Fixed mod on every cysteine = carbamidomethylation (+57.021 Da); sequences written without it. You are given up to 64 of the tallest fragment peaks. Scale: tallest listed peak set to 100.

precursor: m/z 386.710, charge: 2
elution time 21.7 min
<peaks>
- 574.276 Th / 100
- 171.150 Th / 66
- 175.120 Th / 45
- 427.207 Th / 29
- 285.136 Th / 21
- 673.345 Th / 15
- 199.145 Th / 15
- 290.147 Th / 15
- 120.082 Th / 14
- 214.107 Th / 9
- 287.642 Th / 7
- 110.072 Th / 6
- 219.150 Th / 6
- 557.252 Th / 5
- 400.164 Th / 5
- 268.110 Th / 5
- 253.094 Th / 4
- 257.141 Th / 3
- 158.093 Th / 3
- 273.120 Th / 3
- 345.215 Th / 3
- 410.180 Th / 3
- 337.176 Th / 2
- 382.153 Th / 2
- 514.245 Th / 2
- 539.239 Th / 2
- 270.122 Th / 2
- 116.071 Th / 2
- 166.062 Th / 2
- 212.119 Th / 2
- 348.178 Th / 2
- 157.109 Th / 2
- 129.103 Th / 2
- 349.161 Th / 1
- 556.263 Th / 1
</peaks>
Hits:
1. VVFHDR - confident, 99%
PTMs: none
Formula: C35H53N11O9
Monoisotopic mass: 771.4028 Da
Neutral mass: 771.405 Da
Peak identities:
imm H: 110.072
imm F: 120.082
y1-H2O: 157.109
y1-NH3: 158.093
a2: 171.150
y1: 175.120
b2: 199.145
internal HD: 253.094
internal FH-CO: 257.141
y2-NH3: 273.120
internal FH: 285.136
y4++: 287.642
y2: 290.147
y5++: 337.176
internal FHD: 400.164
y3-NH3: 410.180
y3: 427.207
y4-H2O: 556.263
y4-NH3: 557.252
y4: 574.276
y5: 673.345

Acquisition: Sample origin: Homo sapiens. Protein cleavage by trypsin. Method used for fragmentation: HCD.